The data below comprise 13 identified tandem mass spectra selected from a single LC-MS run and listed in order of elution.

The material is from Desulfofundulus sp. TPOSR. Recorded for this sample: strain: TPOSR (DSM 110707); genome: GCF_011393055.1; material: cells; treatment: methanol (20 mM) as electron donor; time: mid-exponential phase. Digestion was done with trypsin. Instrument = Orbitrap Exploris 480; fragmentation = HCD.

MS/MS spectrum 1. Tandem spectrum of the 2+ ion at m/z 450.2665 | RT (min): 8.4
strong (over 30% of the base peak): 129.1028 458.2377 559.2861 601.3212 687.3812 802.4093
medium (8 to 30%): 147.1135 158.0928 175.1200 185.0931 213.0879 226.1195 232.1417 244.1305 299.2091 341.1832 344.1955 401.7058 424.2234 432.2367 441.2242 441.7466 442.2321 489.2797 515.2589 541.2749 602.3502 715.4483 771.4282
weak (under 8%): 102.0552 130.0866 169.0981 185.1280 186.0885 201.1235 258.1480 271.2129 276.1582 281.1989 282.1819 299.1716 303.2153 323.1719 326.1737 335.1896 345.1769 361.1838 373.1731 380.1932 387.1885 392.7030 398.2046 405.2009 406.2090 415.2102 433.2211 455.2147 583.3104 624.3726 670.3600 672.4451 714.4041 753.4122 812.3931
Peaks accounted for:
147.1135  y1 +K
276.1582  y2 +E
405.2009  y3 +E
601.3212  y5 +PV
714.4041  y6 +I
771.4282  y7 +G
299.2091  b3 +KGI
624.3726  b6 +PVE
753.4122  b7 +E
129.1028  y1-H2O
130.0866  y1-NH3
258.1480  y2-H2O
387.1885  y3-H2O
583.3104  y5-H2O
169.0981  b2-NH3
281.1989  b3-H2O
282.1819  b3-NH3
271.2129  a3
441.7466  parent-NH3++
102.0552  imm(E)
Top hit: KGIPVEEK (prob. 0.99)

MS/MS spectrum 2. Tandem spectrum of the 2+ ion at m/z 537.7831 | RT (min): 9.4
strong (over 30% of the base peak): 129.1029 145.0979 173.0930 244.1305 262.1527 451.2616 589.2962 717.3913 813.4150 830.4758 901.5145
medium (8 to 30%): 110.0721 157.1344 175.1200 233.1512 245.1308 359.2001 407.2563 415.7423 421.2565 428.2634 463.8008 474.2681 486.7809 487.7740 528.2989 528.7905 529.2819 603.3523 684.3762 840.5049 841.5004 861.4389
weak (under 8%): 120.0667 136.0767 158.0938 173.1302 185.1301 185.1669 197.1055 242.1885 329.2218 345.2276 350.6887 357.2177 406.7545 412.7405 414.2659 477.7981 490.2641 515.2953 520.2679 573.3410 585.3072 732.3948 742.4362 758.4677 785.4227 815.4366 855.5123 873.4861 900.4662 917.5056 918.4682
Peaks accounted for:
175.1200  y1 +R
262.1527  y2 +S
490.2641  y4 +VE
603.3523  y5 +L
732.3948  y6 +E
861.4389  y7 +E
585.3072  b5
684.3762  b6 +V
813.4150  b7 +E
158.0938  y1-NH3
245.1308  y2-NH3
197.1055  b2-NH3
785.4227  a7
Top hit: GREELVESR (prob. 0.99)

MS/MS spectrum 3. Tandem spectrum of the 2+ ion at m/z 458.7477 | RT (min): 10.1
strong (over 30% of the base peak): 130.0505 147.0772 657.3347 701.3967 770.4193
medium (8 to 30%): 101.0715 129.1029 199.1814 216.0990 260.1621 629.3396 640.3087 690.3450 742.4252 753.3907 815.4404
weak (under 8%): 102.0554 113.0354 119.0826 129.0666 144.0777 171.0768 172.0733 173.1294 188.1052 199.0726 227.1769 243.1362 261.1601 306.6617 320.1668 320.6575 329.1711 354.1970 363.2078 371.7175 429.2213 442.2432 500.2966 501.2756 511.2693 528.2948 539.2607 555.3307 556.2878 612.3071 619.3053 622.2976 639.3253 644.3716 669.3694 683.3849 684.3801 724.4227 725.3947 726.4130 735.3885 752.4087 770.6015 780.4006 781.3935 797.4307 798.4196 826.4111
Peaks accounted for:
147.0772  y1 +Q
260.1621  y2 +I
644.3716  y5 +RVE
701.3967  y6 +G
815.4404  y7 +N
216.0990  b2 +TN
429.2213  b4 +GR
528.2948  b5 +V
657.3347  b6 +E
329.1711  b6++
770.4193  b7 +I
129.0666  y1-H2O
130.0505  y1-NH3
243.1362  y2-NH3
683.3849  y6-H2O
797.4307  y7-H2O
798.4196  y7-NH3
199.0726  b2-NH3
511.2693  b5-NH3
639.3253  b6-H2O
640.3087  b6-NH3
320.1668  b6-H2O++
320.6575  b6-NH3++
752.4087  b7-H2O
753.3907  b7-NH3
188.1052  a2
500.2966  a5
629.3396  a6
742.4252  a7
144.0777  int. NG-CO
172.0733  int. NG
442.2432  int. GRVE
101.0715  imm(Q)
102.0554  imm(E)
Top hit: TNGRVEIQ (prob. 0.99)

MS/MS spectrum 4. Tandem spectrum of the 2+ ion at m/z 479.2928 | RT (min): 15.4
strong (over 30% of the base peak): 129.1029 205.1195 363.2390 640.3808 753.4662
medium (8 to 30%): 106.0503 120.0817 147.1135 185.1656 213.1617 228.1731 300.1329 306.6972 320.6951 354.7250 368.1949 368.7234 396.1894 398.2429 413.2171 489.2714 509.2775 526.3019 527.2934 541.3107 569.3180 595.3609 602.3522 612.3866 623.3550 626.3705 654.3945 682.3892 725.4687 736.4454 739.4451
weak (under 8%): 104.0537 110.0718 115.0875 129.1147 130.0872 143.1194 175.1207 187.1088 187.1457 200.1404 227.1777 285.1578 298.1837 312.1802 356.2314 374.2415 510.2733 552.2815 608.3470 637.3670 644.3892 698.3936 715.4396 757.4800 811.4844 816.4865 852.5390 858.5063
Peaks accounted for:
106.0503  y1 +S
205.1195  y2 +V
602.3522  y6
858.5063  y8 +KQ
228.1731  b2 +VK
356.2314  b3 +Q
527.2934  b5 +GN
640.3808  b6 +I
320.6951  b6++
753.4662  b7 +L
852.5390  b8 +V
187.1088  y2-H2O
510.2733  b5-NH3
623.3550  b6-NH3
312.1802  b6-NH3++
736.4454  b7-NH3
368.7234  b7-NH3++
612.3866  a6
725.4687  a7
185.1656  int. LV-CO
213.1617  int. LV
227.1777  int. IL
285.1578  int. GNI
300.1329  int. QGN
398.2429  int. GNIL
413.2171  int. QGNI
Top hit: VKQGNILVS (prob. 0.99)

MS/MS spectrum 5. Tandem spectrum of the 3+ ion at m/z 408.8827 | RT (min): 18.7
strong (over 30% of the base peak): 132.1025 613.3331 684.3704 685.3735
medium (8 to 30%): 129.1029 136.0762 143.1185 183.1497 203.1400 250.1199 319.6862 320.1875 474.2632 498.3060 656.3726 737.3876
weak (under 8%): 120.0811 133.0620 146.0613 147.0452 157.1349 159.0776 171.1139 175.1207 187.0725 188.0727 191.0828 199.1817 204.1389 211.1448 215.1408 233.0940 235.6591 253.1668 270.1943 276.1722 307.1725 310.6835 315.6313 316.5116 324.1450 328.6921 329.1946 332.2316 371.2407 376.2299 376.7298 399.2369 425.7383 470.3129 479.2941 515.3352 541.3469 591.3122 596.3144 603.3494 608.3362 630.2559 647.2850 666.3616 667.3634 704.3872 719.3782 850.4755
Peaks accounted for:
332.2316  y3 +KGK
479.2941  y4 +F
608.3362  y5 +E
737.3876  y6 +E
850.4755  y7 +I
425.7383  y7++
474.2632  y8++ +P
316.5116  y8+++
129.1029  y1-H2O
591.3122  y5-NH3
719.3782  y6-H2O
250.1199  a2
120.0811  imm(F)
136.0762  imm(Y)
Top hit: NYPIEEFKGK (prob. 0.95)

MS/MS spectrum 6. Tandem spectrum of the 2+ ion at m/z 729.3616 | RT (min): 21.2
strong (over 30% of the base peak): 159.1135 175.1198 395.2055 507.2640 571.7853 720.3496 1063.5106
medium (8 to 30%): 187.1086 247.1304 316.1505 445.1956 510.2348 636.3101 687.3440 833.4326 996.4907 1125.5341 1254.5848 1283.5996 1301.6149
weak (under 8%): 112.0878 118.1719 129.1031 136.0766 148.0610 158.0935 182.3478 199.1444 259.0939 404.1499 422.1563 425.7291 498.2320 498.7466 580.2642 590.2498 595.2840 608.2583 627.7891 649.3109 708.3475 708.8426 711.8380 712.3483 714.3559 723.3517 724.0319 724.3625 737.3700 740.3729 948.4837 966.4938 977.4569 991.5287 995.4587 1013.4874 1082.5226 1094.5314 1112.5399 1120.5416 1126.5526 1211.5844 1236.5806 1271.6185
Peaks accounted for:
175.1198  y1 +R
395.2055  y3 +GY
510.2348  y4 +D
737.3700  y6 +AR
425.7291  y7++ +I
507.2640  y8++ +Y
571.7853  y9++ +E
1271.6185  y10 +E
636.3101  y10++
187.1086  b2 +SV
316.1505  b3 +E
445.1956  b4 +E
608.2583  b5 +Y
948.4837  b8 +IAR
1063.5106  b9 +D
1120.5416  b10 +G
1283.5996  b11 +Y
158.0935  y1-NH3
649.3109  y5-NH3
833.4326  y7-NH3
996.4907  y8-NH3
498.7466  y8-NH3++
1125.5341  y9-NH3
1254.5848  y10-NH3
627.7891  y10-NH3++
590.2498  b5-H2O
159.1135  a2
580.2642  a5
720.3496  parent-H2O++
259.0939  int. EE
404.1499  int. EEY-H2O
422.1563  int. EEY
112.0878  imm(R-NH3)
136.0766  imm(Y)
Top hit: SVEEYIARDGYR (prob. 0.99)

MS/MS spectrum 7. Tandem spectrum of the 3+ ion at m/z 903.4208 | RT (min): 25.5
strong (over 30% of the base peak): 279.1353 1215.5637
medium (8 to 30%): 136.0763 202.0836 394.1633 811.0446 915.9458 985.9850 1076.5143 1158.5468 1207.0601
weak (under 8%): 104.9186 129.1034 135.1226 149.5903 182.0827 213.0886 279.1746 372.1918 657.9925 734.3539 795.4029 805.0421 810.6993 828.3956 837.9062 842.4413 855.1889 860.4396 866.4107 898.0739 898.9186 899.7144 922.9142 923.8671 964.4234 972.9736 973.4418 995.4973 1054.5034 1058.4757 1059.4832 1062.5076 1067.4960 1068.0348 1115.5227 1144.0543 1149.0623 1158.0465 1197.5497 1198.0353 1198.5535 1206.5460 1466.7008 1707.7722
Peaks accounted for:
182.0827  y1 +Y
279.1353  y2 +P
394.1633  y3 +D
1197.5497  y21++
202.0836  b2 +SN
372.1918  b4 +LG
860.4396  b8
1466.7008  b13
837.9062  b15++ +HA
866.4107  b16++ +G
915.9458  b17++ +V
1076.5143  b20++ +GTY
1158.0465  b21++ +Y
1215.5637  b22++ +D
842.4413  b8-H2O
985.9850  b19-H2O++
1067.4960  b20-H2O++
1206.5460  b22-H2O++
1207.0601  b22-NH3++
213.0886  int. DP
136.0763  imm(Y)
1158.5468  b21++ iso1
Top hit: SNLGLTHHMFGRDHAGVGTYYDPY (prob. 0.99)

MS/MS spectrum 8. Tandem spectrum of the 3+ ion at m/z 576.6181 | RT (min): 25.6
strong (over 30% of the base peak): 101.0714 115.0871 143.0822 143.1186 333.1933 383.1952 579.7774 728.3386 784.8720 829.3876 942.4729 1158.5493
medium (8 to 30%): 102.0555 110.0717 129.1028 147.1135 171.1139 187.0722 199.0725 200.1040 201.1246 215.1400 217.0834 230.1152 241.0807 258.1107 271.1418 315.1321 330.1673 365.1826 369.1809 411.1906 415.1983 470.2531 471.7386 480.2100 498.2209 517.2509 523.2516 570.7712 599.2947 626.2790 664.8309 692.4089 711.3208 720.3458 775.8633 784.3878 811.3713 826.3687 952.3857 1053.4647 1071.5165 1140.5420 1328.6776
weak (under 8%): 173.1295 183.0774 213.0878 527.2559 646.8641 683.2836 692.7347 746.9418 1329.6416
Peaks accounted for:
147.1135  y1 +K
333.1933  y2 +W
470.2531  y3 +H
599.2947  y4 +E
728.3386  y5 +E
829.3876  y6 +T
415.1983  y6++
942.4729  y7 +L
471.7386  y7++
1071.5165  y8 +E
1158.5493  y9 +S
579.7774  y9++
664.8309  y11++ +GI
143.0822  b2 +AA
271.1418  b3 +Q
129.1028  y1-H2O
811.3713  y6-H2O
527.2559  y8-H2O++
1140.5420  y9-H2O
570.7712  y9-H2O++
720.3458  y12-H2O++
784.8720  y13-NH3++
115.0871  a2
143.1186  int. GI-CO
171.1139  int. GI
173.1295  int. IS-CO
187.0722  int. EG
199.0725  int. SE-H2O
200.1040  int. AQ
201.1246  int. IS
215.1400  int. LT
217.0834  int. SE
230.1152  int. QE-CO
258.1107  int. QE
315.1321  int. QEG
330.1673  int. ISE
101.0714  imm(Q)
102.0555  imm(E)
110.0717  imm(H)
Top hit: AAQEGISELTEEHWK (prob. 0.99)

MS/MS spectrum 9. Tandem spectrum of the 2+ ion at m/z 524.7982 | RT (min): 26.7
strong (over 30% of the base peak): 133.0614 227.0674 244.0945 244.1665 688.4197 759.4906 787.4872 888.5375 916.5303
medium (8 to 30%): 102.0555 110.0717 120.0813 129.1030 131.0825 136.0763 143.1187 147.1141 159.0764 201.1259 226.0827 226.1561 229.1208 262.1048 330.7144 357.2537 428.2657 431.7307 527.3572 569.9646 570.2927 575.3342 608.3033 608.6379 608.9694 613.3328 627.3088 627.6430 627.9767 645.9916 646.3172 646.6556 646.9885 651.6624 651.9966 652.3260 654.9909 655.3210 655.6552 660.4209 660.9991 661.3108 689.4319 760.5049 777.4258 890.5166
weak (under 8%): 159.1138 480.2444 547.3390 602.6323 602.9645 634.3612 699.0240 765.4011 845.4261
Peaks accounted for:
133.0614  y1 +N
262.1048  y2 +E
777.4258  y6
890.5166  y7 +I
159.0764  b2 +SA
428.2657  b4 +IR
575.3342  b5 +F
688.4197  b6 +I
787.4872  b7 +V
916.5303  b8 +E
244.0945  y2-H2O
131.0825  a2
244.1665  a3
547.3390  a5
660.4209  a6
759.4906  a7
888.5375  a8
102.0555  imm(E)
120.0813  imm(F)
Top hit: SAIRFIVEN (prob. 0.99)

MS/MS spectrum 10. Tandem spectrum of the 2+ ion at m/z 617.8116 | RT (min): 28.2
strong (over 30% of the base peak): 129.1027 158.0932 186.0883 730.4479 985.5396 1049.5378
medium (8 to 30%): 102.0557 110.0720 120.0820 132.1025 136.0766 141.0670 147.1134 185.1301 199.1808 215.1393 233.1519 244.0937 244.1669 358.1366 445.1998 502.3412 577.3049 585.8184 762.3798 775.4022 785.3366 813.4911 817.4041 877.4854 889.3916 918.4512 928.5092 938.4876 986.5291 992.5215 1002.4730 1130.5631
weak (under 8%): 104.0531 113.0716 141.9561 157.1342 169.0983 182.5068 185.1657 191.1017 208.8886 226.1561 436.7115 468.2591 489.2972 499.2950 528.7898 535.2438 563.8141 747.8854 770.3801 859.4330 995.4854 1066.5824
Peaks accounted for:
132.1025  y1 +L
233.1519  y2 +T
502.3412  y4 +RL
730.4479  y6 +ID
877.4854  y7 +M[+15.9949]
992.5215  y8 +D
1049.5378  y9 +G
186.0883  b2 +NA
358.1366  b4 +GD
889.3916  b8
445.1998  b8++
1002.4730  b9 +L
215.1393  y2-H2O
813.4911  y7-CH4SO
985.5396  y9-CH4SO
158.0932  a2
244.0937  int. AGD
104.0531  imm(M)
Top hit: NAGDM[+15.9949]IDRLTL (prob. 0.99)

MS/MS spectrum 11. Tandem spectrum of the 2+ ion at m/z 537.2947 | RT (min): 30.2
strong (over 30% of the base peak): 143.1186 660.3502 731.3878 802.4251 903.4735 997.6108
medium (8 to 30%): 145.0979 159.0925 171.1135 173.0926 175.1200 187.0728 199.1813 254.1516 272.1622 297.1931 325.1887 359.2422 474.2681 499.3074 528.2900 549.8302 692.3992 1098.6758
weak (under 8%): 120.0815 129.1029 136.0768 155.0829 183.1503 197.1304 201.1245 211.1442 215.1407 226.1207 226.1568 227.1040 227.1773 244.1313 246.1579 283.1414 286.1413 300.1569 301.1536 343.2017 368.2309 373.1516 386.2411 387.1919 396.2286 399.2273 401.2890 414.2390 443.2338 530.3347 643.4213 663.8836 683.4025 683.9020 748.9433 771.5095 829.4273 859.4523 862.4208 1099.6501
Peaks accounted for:
175.1200  y1 +R
246.1579  y2 +A
359.2422  y3 +L
474.2681  y4 +D
660.3502  y5 +W
731.3878  y6 +A
802.4251  y7 +A
903.4735  y8 +T
171.1135  b2 +GL
272.1622  b3 +T
343.2017  b4 +A
414.2390  b5 +A
443.2338  y8-H2O++
254.1516  b3-H2O
325.1887  b4-H2O
396.2286  b5-H2O
143.1186  a2
386.2411  a5
528.2900  parent-H2O++
145.0979  int. TA-CO
155.0829  int. TA-H2O
173.0926  int. TA
197.1304  int. LT-H2O
215.1407  int. LT
226.1207  int. TAA-H2O
244.1313  int. TAA
300.1569  int. DLA
373.1516  int. AWD
159.0925  imm(W)
Top hit: GLTAAWDLAR (prob. 0.99)

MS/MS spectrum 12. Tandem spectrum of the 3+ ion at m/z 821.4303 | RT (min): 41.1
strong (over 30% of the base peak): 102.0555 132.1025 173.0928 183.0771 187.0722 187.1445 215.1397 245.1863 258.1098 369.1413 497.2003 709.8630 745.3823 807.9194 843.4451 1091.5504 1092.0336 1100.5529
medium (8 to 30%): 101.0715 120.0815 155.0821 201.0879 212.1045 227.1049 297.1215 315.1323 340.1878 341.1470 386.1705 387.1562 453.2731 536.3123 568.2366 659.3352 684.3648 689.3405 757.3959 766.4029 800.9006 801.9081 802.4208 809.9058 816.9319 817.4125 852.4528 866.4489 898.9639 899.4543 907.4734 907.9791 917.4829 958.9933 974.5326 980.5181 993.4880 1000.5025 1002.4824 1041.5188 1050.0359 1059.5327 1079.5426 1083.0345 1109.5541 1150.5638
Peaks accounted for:
132.1025  y1 +L
245.1863  y2 +L
974.5326  y18++
201.0879  b2 +EA
258.1098  b3 +G
387.1562  b4 +E
1002.4824  b19++
1109.5541  b21++ +IT
183.0771  b2-H2O
369.1413  b4-H2O
497.2003  b5-H2O
568.2366  b6-H2O
993.4880  b19-H2O++
1100.5529  b21-H2O++
102.0555  a1
173.0928  a2
297.1215  int. GEQ-H2O
315.1323  int. GEQ
340.1878  int. PEL
386.1705  int. AGEQ
453.2731  int. PELI
101.0715  imm(Q)
120.0815  imm(F)
Top hit: EAGEQATFETGVHGLHPELITLL (prob. 0.90)

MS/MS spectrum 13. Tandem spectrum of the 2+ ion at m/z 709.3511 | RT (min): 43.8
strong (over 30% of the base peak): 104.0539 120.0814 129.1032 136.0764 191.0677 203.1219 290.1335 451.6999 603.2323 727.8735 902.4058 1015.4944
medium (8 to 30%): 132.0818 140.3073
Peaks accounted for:
191.0677  y2 +GD
290.1335  y3 +V
603.2323  b6
902.4058  b9 +IDA
1015.4944  b10 +I
203.1219  a2
104.0539  imm(M)
Top hit: MVDEAGIDAILVGD (prob. 0.90)